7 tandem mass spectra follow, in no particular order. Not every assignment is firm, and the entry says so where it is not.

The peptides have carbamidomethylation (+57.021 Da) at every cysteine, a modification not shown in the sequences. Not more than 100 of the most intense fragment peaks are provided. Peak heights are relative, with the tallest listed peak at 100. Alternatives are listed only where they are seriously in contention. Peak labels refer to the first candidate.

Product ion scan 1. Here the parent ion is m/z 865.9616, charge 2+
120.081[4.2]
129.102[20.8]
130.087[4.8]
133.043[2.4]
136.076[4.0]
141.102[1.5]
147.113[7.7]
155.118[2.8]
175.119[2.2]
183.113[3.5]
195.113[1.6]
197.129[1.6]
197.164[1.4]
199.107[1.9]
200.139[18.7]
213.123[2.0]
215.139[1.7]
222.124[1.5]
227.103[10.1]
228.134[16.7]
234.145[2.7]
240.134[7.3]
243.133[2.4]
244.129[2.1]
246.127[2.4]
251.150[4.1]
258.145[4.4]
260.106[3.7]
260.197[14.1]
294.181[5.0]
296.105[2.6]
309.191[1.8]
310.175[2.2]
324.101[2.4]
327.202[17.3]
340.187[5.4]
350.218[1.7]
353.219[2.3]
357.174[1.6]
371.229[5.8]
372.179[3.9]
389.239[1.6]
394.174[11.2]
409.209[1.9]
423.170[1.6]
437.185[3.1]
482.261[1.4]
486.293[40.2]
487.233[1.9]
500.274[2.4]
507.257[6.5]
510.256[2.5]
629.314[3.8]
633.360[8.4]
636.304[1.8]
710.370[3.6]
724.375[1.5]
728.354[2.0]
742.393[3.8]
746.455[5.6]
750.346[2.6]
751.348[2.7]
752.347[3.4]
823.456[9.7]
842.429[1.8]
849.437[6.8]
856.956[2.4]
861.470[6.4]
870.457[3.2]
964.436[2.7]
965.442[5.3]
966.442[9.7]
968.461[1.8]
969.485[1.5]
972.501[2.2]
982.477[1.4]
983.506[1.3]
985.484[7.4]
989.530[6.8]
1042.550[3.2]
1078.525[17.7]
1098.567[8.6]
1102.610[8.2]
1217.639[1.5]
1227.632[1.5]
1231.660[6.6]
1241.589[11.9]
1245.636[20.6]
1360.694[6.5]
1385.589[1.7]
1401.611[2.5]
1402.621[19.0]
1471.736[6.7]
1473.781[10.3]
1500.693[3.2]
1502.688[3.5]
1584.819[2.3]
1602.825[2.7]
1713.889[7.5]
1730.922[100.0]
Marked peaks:
147.113  y1 +K
260.197  y2 +I
389.239  y3 +E
486.293  y4 +P
633.360  y5 +F
861.470  y7 +DL
989.530  y8 +Q
1102.610  y9 +L
1231.660  y10 +E
1360.694  y11 +E
1473.781  y12 +L
1602.825  y13 +E
258.145  b2 +KE
371.229  b3 +L
500.274  b4 +E
629.314  b5 +E
742.393  b6 +L
870.457  b7 +Q
985.484  b8 +D
1098.567  b9 +L
1245.636  b10 +F
1471.736  b12 +PE
1584.819  b13 +I
129.102  y1-H2O
130.087  y1-NH3
972.501  y8-NH3
240.134  b2-H2O
353.219  b3-H2O
482.261  b4-H2O
968.461  b8-NH3
1227.632  b10-H2O
1217.639  a10
856.956  prec-H2O^2
1730.922  prec
340.187  internal-PEI
357.174  internal-LQD
372.179  internal-ELE
120.081  imm F
Ranking: {"KELEELQDLFPEIK": 0.99}

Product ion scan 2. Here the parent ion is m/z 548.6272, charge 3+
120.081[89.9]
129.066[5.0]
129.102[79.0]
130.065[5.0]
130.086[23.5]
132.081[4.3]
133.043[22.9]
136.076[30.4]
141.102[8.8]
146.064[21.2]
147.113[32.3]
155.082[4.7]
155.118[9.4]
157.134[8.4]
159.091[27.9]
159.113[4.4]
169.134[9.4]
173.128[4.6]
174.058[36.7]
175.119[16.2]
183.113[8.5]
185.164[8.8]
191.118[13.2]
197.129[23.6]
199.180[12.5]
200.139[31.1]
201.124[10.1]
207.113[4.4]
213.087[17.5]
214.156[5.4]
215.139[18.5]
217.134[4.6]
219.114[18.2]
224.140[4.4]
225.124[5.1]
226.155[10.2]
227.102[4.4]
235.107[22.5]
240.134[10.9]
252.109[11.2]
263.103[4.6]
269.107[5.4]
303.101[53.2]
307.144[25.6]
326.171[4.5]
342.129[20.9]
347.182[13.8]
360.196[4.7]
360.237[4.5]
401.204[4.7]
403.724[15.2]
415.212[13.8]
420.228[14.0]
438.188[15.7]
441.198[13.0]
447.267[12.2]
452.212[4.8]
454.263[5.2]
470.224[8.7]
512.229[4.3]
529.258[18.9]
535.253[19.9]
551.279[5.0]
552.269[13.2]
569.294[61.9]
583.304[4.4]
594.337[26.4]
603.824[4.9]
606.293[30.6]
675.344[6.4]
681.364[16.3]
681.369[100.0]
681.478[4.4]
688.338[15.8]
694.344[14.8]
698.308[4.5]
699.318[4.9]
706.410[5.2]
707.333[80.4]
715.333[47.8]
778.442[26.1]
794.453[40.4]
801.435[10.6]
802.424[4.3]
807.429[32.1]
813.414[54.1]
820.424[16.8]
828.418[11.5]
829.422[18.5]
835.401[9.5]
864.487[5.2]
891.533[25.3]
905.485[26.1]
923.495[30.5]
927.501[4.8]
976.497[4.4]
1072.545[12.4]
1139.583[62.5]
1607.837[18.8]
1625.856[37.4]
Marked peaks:
147.113  y1 +K
307.144  y2 +C
420.228  y3 +L
535.253  y4 +D
606.293  y5 +A
820.424  y7 +LT
129.102  y1-H2O
130.086  y1-NH3
224.140  b2-H2O
225.124  b2-NH3
694.344  b6-NH3
347.182  b6-H2O^2
807.429  b7-NH3
403.724  b7-H2O^2
603.824  b11-H2O^2
214.156  a2
133.043  imm C(cam)
Ranking: {"QLEKPDILTADLCK": 0.99}

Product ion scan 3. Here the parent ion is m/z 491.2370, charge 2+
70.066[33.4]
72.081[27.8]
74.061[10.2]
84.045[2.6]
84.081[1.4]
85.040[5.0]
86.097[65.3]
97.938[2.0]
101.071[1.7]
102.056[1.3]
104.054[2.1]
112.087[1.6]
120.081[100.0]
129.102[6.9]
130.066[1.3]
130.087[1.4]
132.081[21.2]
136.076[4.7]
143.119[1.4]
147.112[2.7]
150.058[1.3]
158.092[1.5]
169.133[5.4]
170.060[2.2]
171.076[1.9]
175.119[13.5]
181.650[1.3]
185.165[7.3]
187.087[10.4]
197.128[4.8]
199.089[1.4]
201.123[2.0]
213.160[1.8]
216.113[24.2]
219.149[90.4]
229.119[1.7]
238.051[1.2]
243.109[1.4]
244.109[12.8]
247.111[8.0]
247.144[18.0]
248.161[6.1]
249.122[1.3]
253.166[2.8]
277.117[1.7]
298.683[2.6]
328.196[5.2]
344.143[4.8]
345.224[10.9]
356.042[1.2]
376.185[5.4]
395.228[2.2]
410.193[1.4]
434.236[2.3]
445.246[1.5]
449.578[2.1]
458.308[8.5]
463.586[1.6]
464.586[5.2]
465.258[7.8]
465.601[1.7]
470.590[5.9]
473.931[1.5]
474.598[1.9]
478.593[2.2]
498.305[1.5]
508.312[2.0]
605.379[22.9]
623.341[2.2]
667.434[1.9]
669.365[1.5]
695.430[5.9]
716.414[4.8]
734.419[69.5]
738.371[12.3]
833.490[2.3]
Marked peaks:
147.112  y1 +K
248.161  y2 +T
395.228  y3 +F
508.312  y4 +L
623.341  y5 +D
738.371  y6 +D
244.109  b2 +GW
129.102  y1-H2O
130.087  y1-NH3
216.113  a2
344.143  internal-DDL
376.185  internal-DLF
74.061  imm T
84.081  imm K-NH3
86.097  imm L/I
120.081  imm F
Ranking: {"GWDDLFTK": 0.99}

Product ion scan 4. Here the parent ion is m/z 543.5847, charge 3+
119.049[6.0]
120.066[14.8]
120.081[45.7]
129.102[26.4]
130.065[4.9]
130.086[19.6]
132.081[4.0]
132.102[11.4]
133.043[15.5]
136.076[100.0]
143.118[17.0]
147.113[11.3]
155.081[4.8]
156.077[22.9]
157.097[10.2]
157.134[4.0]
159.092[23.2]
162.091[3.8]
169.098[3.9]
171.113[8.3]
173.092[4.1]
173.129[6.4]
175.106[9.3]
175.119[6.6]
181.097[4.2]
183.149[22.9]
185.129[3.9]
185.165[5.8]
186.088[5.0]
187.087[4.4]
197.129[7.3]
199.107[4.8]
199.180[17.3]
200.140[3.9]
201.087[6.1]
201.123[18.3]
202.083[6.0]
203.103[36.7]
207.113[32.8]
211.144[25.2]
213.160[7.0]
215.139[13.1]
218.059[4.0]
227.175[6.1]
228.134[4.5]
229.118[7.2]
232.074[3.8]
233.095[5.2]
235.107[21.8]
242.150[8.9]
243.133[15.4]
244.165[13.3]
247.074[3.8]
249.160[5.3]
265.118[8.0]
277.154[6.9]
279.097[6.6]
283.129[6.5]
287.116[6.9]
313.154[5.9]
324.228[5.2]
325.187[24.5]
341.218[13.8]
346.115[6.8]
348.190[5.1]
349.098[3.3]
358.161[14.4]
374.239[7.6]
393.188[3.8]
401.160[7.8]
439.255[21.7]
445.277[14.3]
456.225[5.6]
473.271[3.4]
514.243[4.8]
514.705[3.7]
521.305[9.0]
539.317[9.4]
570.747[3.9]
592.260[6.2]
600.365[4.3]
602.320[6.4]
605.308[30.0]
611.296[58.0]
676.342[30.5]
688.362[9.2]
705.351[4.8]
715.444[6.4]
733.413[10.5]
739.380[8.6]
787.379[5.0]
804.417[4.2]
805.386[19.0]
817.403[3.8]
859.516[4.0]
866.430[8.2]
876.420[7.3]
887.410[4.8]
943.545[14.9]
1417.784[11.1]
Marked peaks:
147.113  y1 +K
514.243  b5
611.296  b6 +P
129.102  y1-H2O
130.086  y1-NH3
Ranking: {"EDVIGPTNAPSDDNGK": 0.60, "something else": 0.40}

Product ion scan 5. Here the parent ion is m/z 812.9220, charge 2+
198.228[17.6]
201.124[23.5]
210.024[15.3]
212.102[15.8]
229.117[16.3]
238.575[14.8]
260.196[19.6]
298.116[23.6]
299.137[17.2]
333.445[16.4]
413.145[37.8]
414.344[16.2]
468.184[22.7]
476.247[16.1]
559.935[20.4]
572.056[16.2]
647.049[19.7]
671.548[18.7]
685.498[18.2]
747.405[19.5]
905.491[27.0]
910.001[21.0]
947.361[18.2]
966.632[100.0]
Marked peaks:
260.196  y2 +IK
966.632  y9
298.116  b2 +(pyro)-QW
413.145  b3 +D
Ranking: {"(pyro)-QWDMDPNIGVILIK": 0.90}

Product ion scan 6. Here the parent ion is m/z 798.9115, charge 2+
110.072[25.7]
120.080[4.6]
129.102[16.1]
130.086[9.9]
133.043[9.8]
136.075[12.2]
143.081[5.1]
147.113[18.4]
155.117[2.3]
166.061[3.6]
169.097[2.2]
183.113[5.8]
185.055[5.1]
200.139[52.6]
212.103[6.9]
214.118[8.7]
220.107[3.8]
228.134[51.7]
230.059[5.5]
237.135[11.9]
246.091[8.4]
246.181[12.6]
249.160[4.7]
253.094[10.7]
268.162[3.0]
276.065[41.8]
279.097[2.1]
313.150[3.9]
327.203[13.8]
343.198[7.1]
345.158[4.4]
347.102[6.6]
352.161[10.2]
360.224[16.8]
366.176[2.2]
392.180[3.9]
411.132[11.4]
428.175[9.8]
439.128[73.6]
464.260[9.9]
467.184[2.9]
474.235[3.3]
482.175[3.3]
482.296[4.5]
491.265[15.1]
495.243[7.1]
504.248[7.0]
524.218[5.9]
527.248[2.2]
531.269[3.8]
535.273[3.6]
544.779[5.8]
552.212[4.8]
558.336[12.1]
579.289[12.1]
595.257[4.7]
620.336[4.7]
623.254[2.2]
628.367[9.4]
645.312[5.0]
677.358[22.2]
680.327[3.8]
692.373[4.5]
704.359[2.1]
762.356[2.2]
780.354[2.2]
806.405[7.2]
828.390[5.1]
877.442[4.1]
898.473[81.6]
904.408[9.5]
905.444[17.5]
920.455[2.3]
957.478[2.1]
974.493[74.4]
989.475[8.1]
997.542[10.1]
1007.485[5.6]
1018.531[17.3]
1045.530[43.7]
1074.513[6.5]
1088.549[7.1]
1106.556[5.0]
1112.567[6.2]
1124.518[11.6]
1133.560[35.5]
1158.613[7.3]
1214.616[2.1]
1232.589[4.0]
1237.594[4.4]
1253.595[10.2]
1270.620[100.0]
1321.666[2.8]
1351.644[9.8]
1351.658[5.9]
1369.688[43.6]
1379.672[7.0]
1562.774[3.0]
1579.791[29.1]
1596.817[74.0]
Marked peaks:
147.113  y1 +K
246.181  y2 +V
360.224  y3 +N
491.265  y4 +M
677.358  y6 +SV
905.444  y8 +NN
1018.531  y9 +L
1133.560  y10 +D
1270.620  y11 +H
1369.688  y12 +V
228.134  b2 +NI
327.203  b3 +V
464.260  b4 +H
579.289  b5 +D
692.373  b6 +L
806.405  b7 +N
920.455  b8 +N
1007.485  b9 +S
504.248  b9^2
1106.556  b10 +V
1237.594  b11 +M
1351.644  b12 +N
129.102  y1-H2O
130.086  y1-NH3
343.198  y3-NH3
474.235  y4-NH3
1253.595  y11-NH3
1351.658  y12-H2O
989.475  b9-H2O
495.243  b9-H2O^2
1088.549  b10-H2O
544.779  b10-H2O^2
200.139  a2
1596.817  prec
214.118  internal-NV
237.135  internal-VH
246.091  internal-MN
253.094  internal-HD
345.158  internal-VMN
352.161  internal-VHD
366.176  internal-HDL
110.072  imm H
Ranking: {"NIVHDLNNSVMNVK": 0.99}

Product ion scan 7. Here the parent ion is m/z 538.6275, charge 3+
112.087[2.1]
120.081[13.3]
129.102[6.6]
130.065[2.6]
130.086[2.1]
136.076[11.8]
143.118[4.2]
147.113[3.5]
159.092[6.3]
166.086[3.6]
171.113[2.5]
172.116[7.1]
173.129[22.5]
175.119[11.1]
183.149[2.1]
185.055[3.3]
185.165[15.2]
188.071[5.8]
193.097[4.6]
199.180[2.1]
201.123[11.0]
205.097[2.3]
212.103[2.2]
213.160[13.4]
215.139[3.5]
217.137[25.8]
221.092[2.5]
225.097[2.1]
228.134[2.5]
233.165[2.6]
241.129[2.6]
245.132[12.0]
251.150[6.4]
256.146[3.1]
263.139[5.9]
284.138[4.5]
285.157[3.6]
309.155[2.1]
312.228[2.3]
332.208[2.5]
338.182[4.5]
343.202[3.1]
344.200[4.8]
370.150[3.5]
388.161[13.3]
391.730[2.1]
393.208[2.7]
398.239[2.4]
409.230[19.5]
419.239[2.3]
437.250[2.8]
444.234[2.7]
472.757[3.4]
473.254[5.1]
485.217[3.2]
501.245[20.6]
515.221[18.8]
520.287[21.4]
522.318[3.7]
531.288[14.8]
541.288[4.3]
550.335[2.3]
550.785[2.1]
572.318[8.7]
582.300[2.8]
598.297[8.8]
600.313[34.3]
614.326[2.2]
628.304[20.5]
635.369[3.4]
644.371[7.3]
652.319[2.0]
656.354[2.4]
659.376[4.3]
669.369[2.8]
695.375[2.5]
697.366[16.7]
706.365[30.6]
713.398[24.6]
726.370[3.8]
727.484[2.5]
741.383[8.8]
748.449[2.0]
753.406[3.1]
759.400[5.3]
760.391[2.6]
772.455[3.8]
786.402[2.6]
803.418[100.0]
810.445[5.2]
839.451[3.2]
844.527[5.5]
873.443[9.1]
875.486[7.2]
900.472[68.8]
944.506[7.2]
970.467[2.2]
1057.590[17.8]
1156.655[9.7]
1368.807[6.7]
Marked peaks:
147.113  y1 +K
760.391  y6
437.250  y7^2 +L
944.506  y8 +A
472.757  y8^2
600.313  y11^2 +SAP
213.160  b2 +VL
741.383  b8
129.102  y1-H2O
130.086  y1-NH3
185.165  a2
713.398  a8
112.087  imm R-NH3
Ranking: {"VLAMSAPALAEREQK": 0.90}

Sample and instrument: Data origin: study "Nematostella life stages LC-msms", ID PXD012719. The sample under study is from Nematostella vectensis. The protein sample was treated with trypsin for digestion. Note that the instrument was Q Exactive. Fragment peaks have been charge-reduced to 1+ wherever their charge could be determined.